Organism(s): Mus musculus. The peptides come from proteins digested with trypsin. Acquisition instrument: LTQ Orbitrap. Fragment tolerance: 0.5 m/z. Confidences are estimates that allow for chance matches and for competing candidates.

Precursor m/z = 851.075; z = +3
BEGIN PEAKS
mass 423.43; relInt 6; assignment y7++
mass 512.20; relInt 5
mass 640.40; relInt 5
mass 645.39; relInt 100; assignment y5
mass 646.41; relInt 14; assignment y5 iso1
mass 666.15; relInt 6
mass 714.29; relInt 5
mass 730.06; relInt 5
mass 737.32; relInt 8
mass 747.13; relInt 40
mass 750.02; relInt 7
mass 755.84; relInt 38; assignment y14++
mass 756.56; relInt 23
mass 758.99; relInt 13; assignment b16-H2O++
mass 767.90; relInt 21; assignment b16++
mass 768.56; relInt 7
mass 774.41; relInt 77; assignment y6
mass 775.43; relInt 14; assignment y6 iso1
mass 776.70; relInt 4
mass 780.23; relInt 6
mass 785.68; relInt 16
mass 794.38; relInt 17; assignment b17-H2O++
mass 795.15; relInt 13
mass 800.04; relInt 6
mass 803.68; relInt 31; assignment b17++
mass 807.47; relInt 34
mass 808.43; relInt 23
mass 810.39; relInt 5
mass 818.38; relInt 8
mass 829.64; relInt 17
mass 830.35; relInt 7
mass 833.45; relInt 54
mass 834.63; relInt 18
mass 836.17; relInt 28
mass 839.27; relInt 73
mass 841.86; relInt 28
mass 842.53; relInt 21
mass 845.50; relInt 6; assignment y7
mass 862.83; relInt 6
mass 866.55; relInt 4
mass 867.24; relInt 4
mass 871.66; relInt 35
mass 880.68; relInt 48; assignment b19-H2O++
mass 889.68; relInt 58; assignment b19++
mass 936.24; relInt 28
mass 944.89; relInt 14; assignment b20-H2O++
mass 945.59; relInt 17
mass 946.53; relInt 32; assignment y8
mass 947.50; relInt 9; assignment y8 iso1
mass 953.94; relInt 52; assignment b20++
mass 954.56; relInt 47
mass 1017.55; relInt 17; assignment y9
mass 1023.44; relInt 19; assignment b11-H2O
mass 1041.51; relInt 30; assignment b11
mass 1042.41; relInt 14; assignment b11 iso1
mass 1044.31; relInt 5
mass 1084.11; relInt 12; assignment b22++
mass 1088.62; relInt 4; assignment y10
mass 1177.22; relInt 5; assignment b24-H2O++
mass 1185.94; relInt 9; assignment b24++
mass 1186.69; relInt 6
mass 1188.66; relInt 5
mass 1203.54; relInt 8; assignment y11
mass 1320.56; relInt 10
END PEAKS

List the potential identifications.
1. ETAAAHQASSSPPIDAATAEPYGFR(+6) - 99%

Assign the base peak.
m/z 645.39 is assigned as y5, that is, the last 5 residues (PYGFR), charge 1+.

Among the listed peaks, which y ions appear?
y5, y6, y7, y8, y9, y10, y11 and y14.